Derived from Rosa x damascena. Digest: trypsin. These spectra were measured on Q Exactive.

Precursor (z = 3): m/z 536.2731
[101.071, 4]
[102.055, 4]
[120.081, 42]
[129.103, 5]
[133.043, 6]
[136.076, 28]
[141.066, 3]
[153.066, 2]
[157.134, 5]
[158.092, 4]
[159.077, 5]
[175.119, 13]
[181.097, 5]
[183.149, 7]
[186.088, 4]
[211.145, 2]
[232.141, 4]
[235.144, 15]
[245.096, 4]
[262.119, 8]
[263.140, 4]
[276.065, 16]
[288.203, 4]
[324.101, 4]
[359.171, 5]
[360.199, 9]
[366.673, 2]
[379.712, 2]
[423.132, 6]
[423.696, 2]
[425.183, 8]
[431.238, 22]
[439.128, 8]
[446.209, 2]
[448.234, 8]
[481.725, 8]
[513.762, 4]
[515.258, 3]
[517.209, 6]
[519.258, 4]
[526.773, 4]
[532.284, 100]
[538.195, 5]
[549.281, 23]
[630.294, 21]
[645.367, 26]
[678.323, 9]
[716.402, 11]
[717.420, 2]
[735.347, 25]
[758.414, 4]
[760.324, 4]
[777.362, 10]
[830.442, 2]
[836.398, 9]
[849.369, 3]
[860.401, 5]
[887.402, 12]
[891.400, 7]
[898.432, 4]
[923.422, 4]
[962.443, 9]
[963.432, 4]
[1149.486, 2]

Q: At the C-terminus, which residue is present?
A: It is arginine (R).

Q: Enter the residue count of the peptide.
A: The peptide is 15 residues long.

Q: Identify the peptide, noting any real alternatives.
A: LPM(ox)SGQFNAITAQGR
Confidence: almost certain, 99%

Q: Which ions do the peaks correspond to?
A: 101.071 is immonium Q, 120.081 is immonium F, 158.092 is y1-NH3, 175.119 is y1, 183.149 is a2, 186.088 is int GQ, 211.145 is b2, 232.141 is y2, 245.096 is int PM(ox), 262.119 is int FN, 360.199 is y3, 431.238 is y4, 515.258 is y5-NH3, 517.209 is int PM(ox)SGQ, 532.284 is y5, 630.294 is b6, 645.367 is y6, 716.402 is y7, 777.362 is b7, 830.442 is y8, 891.400 is b8, 962.443 is b9
Further peaks fit a co-eluting peptide: VYC(cam)DFSTGETC(cam)IR (3+, m/z 536.57): 263.140 is b2, 288.203 is y2, 448.234 is y3, 538.195 is b4, 549.281 is y4, 678.323 is y5, 735.347 is y6, 836.398 is y7, 923.422 is y8